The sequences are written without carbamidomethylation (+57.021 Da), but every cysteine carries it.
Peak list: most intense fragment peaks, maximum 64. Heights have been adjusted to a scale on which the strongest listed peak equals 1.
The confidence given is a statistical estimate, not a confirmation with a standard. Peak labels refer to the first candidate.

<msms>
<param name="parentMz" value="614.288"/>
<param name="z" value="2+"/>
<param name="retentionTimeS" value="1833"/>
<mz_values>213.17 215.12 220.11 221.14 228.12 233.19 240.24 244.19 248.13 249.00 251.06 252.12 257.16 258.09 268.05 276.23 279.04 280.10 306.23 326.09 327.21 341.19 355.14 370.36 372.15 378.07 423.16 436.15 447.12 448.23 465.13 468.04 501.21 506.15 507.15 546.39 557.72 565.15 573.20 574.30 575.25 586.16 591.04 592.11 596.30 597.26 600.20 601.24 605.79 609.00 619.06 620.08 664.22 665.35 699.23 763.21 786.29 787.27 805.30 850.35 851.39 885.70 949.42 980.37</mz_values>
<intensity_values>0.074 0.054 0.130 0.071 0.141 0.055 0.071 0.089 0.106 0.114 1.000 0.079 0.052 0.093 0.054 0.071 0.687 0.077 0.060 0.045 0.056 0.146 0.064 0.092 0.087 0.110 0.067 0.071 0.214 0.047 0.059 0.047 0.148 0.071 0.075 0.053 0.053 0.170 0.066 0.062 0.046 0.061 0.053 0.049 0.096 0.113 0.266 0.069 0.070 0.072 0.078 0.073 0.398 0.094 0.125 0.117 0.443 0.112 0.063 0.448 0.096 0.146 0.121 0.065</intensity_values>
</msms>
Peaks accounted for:
mz,ion
436.15,y3
565.15,y4
664.22,y5
763.21,y6
850.35,y7
949.42,y8
279.04,b2
378.07,b3
465.13,b4
447.12,b4-H2O
251.06,a2
448.23,b4-H2O M+1
665.35,y5 M+1
851.39,y7 M+1
ID: DYVSVVENM(ox)R - 0.99
Modifications: oxidation on M9 | Chemical formula: C51H82N14O19S | Calculated mass: 1226.5601 Da | Cleavages seen: 6 of 9 | Protein match: Sulfate adenylyltransferase (sat, O34764) | Residues: 56-65 | Organism: Bacillus subtilis | Measured neutral mass: 1226.561 Da | Order not fixed by the main ion series: D1-Y2, N8-R10

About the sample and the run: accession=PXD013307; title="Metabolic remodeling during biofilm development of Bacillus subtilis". Sample from Bacillus subtilis subsp. subtilis NCIB 3610 = ATCC 6051 = DSM 10. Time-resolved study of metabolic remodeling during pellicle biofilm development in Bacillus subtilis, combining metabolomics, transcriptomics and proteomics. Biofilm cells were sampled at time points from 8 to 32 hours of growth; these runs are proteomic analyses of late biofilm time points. Sample details: strain: NCIB 3610; material: pellicle biofilm cells; time: 28 h. The proteins had been digested by trypsin. Fragmentation technique: HCD. Fragment masses are of low resolution, good to about 0.5 m/z.